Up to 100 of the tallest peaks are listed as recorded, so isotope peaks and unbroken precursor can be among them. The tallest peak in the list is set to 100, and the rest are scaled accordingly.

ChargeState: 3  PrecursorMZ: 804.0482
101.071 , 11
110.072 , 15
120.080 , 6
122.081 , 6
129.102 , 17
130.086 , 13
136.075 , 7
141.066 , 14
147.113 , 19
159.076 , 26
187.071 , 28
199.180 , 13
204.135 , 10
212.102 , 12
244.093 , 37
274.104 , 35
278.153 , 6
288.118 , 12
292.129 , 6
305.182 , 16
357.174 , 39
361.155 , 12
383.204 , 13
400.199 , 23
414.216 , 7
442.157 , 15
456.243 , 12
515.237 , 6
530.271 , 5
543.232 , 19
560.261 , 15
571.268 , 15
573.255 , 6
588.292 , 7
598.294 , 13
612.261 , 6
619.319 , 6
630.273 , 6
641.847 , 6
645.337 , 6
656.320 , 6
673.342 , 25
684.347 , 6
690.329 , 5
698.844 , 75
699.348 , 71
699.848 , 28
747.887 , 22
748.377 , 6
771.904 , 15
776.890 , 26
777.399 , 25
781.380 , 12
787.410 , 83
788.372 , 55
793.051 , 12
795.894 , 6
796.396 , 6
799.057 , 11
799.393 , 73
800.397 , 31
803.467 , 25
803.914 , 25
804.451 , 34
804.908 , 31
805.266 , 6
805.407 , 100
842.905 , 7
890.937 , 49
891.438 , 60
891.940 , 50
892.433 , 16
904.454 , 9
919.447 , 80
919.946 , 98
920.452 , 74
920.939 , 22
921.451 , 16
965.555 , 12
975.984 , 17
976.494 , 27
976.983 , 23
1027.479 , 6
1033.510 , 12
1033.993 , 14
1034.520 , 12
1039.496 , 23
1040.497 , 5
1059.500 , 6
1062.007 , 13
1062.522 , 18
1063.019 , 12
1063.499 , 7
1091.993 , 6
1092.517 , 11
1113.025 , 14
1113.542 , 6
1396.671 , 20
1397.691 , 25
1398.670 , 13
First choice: GETGDLGPMGVP[Oxidation]GRDGVPGGPGETGK
Confidence: probable, 95%
Also possible: nothing close
Formula: C99H160N30O38S | Error: -0.1 ppm | Intensity explained: 53% | Order taken from the database: G1-E2, P8-M9, P12-V17, P18-G20, P21-E23
Assigned peaks: y1-H2O 129.102 | y1-NH3 130.086 | y1 147.113 | a2 159.076 | b2 187.071 | y2 204.135 | internal PGG 212.102 | internal TGD 274.104 | b3 288.118 | y3 305.182 | y9++ 400.199 | b5-H2O 442.157 | y6-NH3 571.268 | b6 573.255 | y6 588.292 | internal P[Oxidation]GRDGV 598.294 | b7-H2O 612.261 | b7 630.273 | y15-NH3++ 690.329 | y15++ 698.844 | y15++ 13C 699.348 | y15++ 13C2 699.848 | y16++ 748.377 | y17++ 776.890 | y17++ 13C 777.399 | y9-H2O 781.380 | y9 799.393 | y9 13C 800.397 | y19++ 890.937 | y19++ 13C 891.438 | y19++ 13C2 891.940 | y20++ 919.447 | y20++ 13C 919.946 | y20++ 13C2 920.452 | y21++ 975.984 | y21++ 13C 976.494 | y22++ 1033.510 | y23++ 1062.007 | y15 1396.671

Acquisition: Sample: Homo sapiens. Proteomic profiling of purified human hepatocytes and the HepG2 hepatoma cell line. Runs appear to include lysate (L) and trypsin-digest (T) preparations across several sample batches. Sample conditions: method: Q Exactive, LC-MS/MS. The digesting enzyme was trypsin. Fragmentation mode: HCD.